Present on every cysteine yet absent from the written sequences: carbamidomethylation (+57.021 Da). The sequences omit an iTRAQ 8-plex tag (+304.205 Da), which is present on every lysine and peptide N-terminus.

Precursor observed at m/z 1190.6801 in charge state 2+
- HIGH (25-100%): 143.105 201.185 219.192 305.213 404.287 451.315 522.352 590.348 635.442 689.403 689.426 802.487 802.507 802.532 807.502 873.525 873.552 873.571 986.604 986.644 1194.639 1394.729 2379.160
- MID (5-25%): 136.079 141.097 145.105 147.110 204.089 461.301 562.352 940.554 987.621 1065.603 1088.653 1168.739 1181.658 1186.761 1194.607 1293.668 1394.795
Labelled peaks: 305.21 -> tag ion, 404.29 -> b1, 451.32 -> y1, 461.30 -> b2, 522.35 -> y2, 562.35 -> a3, 590.35 -> b3, 635.44 -> y3, 689.40 -> b4, 802.51 -> b5, 807.50 -> y5, 873.53 -> b6, 986.60 -> b7, 1168.74 -> b9-H2O, 1181.66 -> p-H2O^2+, 1194.61 -> y8, 1293.67 -> y9, 1394.73 -> y10
Proposed sequence: VGEVIAITVEEEGDIAK - 99%
Modified residues: only the fixed ones; Precursor error: +4.1 ppm; Bonds covered: 13 of 16; Protein: Acetyltransferase component of pyruvate dehydrogenase complex (Ahy_B09g095838, A0A444XGN0); Position in protein: 182-198

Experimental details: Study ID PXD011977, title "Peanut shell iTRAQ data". Species sampled: Arachis hypogaea. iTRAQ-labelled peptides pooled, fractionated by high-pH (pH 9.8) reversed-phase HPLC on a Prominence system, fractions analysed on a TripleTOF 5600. Sample details: run type: fraction series; material: shell; extract: high-pH reversed-phase peptide fraction; itraq channels: mixed treatment conditions. The digestion used trypsin. Instrument for these spectra: TripleTOF 5600.